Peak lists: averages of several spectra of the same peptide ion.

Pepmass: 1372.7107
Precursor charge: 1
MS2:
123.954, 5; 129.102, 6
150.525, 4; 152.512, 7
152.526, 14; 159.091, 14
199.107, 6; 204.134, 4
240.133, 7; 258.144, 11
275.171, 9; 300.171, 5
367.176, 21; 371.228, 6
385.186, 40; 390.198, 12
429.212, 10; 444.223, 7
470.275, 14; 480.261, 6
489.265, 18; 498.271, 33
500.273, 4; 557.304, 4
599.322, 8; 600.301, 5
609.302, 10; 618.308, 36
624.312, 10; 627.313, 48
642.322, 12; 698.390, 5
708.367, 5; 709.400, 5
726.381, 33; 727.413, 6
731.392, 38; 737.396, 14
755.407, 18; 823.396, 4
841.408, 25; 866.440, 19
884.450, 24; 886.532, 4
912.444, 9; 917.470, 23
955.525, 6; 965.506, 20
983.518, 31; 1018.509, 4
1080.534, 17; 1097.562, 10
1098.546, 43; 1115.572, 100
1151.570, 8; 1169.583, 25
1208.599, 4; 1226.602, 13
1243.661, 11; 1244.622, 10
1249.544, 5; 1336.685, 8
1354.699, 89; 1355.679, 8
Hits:
- EKPTWLEVDAGK	very high
Modifications: none
Elemental formula: C62H97N15O20
Theoretical neutral mass: 1371.7034 Da
Bonds covered: 11 of 11
From protein: Small ribosomal subunit protein uS4 (rpsD, P0A7V8)
Residues: 166-177
Taxon: Escherichia coli
Residues whose order the peaks leave open: none
Fragment ions: 204.13 y2, 275.17 y3, 390.20 y4, 489.27 y5, 618.31 y6, 731.39 y7, 917.47 y8, 1018.51 y9, 1115.57 y10, 1243.66 y11, 258.14 b2, 642.32 b5, 755.41 b6, 884.45 b7, 983.52 b8, 1098.55 b9, 1169.58 b10, 1226.60 b11, 129.10 y1-18, 600.30 y6-18, 1097.56 y10-18, 737.40 b6-18, 866.44 b7-18, 965.51 b8-18, 1080.53 b9-18, 1151.57 b10-18, 1208.60 b11-18, 727.41 a6, 955.53 a8, 1354.70 precursor-18, 1355.68 precursor-17, 199.11 int. PT, 300.17 int. WL, 367.18 int. PTW-18, 385.19 int. PTW, 429.21 int. WLE, 498.27 int. PTWL, 627.31 int. PTWLE, 726.38 int. PTWLEV, 159.09 immonium W

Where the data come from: The analysed material came from Escherichia coli. Fragmentation by HCD.